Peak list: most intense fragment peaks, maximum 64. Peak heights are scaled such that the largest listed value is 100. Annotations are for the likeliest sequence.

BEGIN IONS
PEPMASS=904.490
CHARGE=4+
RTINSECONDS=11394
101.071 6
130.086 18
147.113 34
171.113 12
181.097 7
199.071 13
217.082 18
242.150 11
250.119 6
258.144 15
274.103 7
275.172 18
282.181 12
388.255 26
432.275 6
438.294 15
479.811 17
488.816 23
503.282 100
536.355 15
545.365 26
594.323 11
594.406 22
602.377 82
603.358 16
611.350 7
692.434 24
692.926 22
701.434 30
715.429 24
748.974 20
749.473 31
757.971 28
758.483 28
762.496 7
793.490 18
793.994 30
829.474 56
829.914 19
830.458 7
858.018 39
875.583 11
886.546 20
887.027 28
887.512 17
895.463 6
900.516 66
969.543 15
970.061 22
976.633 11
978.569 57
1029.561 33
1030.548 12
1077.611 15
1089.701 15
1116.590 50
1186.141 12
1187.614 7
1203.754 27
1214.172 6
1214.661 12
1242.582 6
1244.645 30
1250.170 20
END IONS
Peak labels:
mz,ion
147.113,y1 +K
275.172,y2 +Q
388.255,y3 +L
503.282,y4 +D
715.429,y6 +LV
829.474,y7 +N
900.516,y8 +A
1029.561,y9 +E
1116.590,y10 +S
1187.614,y11 +A
594.323,y11^2
1244.645,y12 +G
829.914,y16^2
594.406,b5
762.496,b7 +PA
875.583,b8 +L
438.294,b8^2
976.633,b9 +T
488.816,b9^2
1089.701,b10 +I
545.365,b10^2
1203.754,b11 +N
602.377,b11^2
701.434,b13^2 +PT
757.971,b14^2 +I
793.490,b15^2 +A
858.018,b16^2 +E
978.569,b19^2 +GPS
1077.611,b21^2 +PT
1214.172,b24^2 +SEG
130.086,y1-NH3
258.144,y2-NH3
479.811,b9-H2O^2
536.355,b10-H2O^2
692.434,b13-H2O^2
692.926,b13-NH3^2
748.974,b14-H2O^2
749.473,b14-NH3^2
970.061,b19-NH3^2
199.071,int(SE-H2O)
217.082,int(SE)
242.150,int(LQ)
274.103,int(SEG)
282.181,int(LPA)
101.071,immonium Q
793.994,b15^2+i
Candidate peptides:
1) RKPVLPALTINPTIAEGPSPTSEGASEANLVDLQK picked at isotope +1 (high, 90%)
Intensity explained: 83%; Bonds covered: 23 of 34; Source protein: Dual specificity mitogen-activated protein kinase kinase 2 (MAP2K2, P36507); Protein positions: 5-39; Protein's organism: Homo sapiens

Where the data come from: Source organism: Homo sapiens. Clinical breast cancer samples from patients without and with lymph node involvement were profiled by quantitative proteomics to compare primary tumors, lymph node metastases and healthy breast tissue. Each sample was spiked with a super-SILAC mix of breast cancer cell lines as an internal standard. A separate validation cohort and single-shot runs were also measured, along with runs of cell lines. The protease used was trypsin. Fragmentation method: HCD.